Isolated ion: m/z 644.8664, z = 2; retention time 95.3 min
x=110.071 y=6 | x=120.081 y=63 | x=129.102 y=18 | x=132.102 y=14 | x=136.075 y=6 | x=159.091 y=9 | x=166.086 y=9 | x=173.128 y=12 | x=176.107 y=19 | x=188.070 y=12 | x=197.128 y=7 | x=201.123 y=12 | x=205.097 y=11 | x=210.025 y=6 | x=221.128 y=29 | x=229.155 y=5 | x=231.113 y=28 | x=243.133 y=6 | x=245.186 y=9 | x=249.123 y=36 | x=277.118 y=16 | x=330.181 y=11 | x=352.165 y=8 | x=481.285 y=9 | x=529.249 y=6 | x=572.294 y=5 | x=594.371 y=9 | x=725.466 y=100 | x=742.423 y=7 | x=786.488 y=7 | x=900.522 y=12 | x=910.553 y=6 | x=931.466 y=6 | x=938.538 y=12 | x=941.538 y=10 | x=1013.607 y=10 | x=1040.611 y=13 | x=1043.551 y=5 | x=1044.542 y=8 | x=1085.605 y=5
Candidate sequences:
* FTVTDPRNILL, 0.50
* FTVTDPRNLLL, 0.50
The sequence fits with Ile and with Leu.
Observed mass: 1287.718 Da
Peak annotations (best match):
725.466: y6
120.081: immonium F
249.123: b2
221.128: a2
231.113: b2-H2O
132.102: y1
1040.611: y9
201.123: int TV
173.128: int TV-CO
330.181: b3-H2O
941.538: y8
245.186: y2
594.371: int PRNIL
481.285: int PRNI
1044.542: b9
931.466: b8

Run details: The sample comes from Homo sapiens. Conditions of this sample: material: prefrontal cortex, sarkosyl-insoluble filament extract; clinical group: FTLD-TDP type C; extract: sarkosyl-insoluble, chymotrypsin digest; fraction: 2. Proteins were proteolysed with chymotrypsin. Setup: Q Exactive Plus, HCD.